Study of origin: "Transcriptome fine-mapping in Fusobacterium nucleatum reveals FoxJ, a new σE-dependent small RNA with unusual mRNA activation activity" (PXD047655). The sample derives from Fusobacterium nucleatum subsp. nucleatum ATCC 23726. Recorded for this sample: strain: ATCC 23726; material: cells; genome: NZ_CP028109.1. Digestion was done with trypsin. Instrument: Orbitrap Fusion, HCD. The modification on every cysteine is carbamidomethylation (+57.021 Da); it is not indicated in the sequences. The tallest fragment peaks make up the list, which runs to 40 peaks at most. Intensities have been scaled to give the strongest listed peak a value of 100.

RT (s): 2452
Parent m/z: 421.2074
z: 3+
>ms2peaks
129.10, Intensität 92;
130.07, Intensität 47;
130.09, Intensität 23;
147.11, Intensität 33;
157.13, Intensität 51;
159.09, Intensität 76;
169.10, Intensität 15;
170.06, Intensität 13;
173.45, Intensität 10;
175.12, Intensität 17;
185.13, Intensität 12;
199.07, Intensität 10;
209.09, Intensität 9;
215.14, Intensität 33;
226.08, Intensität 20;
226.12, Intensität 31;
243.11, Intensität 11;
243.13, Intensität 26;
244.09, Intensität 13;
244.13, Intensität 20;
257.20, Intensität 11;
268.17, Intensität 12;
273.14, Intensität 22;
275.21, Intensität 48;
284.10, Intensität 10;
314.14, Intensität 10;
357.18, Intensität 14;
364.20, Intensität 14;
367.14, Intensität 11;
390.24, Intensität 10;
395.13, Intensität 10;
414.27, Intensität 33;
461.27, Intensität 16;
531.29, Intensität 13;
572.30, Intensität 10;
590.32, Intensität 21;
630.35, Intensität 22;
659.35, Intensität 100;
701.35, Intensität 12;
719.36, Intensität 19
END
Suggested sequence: IENWEEADKK - 0.99
Mods: none | Elemental formula: C55H84N14O20 | Calculated monoisotopic mass: 1260.5986 Da | Explained intensity: 45% | Bond coverage: 8 of 9 | Protein match: Ion-translocating oxidoreductase complex subunit C (rnfC, D5RF80) | Location: 118-127 | Organism: Fusobacterium nucleatum
Matched peaks: 129.10 y1-18; 130.09 y1-17; 147.11 y1; 159.09 imm W; 215.14 a2; 243.13 b2; 257.20 y2-18; 275.21 y2; 357.18 b3; 390.24 y3; 461.27 y4; 572.30 y5-18; 590.32 y5; 701.35 y6-18; 719.36 y6